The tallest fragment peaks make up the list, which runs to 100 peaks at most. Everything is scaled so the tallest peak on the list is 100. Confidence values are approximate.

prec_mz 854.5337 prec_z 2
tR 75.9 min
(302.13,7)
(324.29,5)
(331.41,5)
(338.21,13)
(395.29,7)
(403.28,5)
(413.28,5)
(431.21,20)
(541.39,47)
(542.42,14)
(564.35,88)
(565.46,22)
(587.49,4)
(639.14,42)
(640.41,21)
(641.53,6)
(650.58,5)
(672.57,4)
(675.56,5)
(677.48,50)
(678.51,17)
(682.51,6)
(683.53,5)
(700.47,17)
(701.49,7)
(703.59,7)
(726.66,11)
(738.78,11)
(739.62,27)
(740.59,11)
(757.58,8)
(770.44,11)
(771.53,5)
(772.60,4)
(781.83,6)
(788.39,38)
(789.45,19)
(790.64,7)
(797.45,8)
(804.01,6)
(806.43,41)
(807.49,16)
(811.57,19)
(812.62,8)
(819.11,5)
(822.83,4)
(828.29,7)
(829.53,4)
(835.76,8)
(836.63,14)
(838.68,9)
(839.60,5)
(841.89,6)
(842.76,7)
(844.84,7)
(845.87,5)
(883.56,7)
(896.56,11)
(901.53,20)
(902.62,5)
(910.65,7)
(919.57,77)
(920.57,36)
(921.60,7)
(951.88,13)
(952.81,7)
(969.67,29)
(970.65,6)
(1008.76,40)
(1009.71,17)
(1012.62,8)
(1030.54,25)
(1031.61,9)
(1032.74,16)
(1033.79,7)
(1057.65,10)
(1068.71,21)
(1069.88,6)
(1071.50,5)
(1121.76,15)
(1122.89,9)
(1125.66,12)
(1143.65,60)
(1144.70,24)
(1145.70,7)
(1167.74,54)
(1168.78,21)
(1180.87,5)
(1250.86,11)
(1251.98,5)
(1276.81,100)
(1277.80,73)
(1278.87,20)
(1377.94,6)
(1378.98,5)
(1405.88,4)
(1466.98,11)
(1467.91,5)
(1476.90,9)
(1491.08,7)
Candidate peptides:
1. KLSEELGVIVVPIIAK: firm
Calculated mass: 1707.0546 Da
Matched intensity: 27%
Bonds covered: 10 of 15
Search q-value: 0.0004
Protein: Ferrous iron transport protein B (feoB2, Q180B7)
Organism: Clostridioides difficile
Peak identities: 331.41 -> y3, 541.39 -> y5, 542.42 -> y5 13C, 587.49 -> b5, 640.41 -> y6, 641.53 -> y6 13C, 672.57 -> a6, 682.51 -> b6-H2O, 700.47 -> b6, 701.49 -> b6 13C, 739.62 -> y7, 740.59 -> y7 13C, 757.58 -> b7, 969.67 -> b9, 970.65 -> b9 13C, 1008.76 -> y10, 1009.71 -> y10 13C, 1068.71 -> b10, 1069.88 -> b10 13C, 1121.76 -> y11, 1122.89 -> y11 13C, 1167.74 -> b11, 1168.78 -> b11 13C, 1250.86 -> y12, 1251.98 -> y12 13C, 1377.94 -> b13, 1378.98 -> b13 13C, 1466.98 -> y14, 1467.91 -> y14 13C, 1491.08 -> b14

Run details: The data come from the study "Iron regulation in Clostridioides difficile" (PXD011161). The sample was obtained from Clostridioides difficile 050-P50-2011. Sample conditions: material: cells (cytoplasmic proteome); genotype: wild type; treatment: high iron; dose: 15 µM iron; time: exponential growth phase; medium: Clostridium difficile minimal medium (CDMM). Cleaved with trypsin. These are CID spectra acquired on LTQ Orbitrap Elite. Low-resolution MS/MS; allow 0.5 m/z on fragment masses.